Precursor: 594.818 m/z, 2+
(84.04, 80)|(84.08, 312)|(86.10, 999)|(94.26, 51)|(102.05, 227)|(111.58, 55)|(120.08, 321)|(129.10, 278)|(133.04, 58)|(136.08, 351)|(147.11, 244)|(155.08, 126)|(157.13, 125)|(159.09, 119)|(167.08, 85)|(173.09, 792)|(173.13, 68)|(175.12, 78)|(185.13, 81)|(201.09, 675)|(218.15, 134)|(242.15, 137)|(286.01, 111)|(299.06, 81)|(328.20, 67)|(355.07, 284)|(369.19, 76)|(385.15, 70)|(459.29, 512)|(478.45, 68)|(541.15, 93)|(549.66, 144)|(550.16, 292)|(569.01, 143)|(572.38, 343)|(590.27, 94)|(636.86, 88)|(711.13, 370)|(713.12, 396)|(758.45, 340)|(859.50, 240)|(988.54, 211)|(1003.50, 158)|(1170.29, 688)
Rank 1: AEETWILQAK
Match confidence: high
Next best: nothing close
Elemental formula: C54H85N13O17; Calculated monoisotopic mass: 1187.6186 Da; Cleavages seen: 7 of 9; Observed mass: 1187.621 Da
Interpreted peaks: 86.10 [imm. L/I]; 173.09 [a2]; 201.09 [b2]; 459.29 [y4]; 572.38 [y5]; 758.45 [y6]; 84.08 [imm. K-NH3]; 129.10 [y1-H2O]; 147.11 [y1]; 859.50 [y7]; 102.05 [imm. E]; 988.54 [y8]; 242.15 [internal LQ]; 218.15 [y2]; 159.09 [imm. W]; 84.04 [imm. E-H2O]; 328.20 [y3-H2O]

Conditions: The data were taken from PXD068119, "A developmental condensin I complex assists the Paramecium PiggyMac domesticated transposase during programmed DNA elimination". Species sampled: Paramecium tetraurelia. Protease used: trypsin. Instrument for these spectra: timsTOF Pro 2.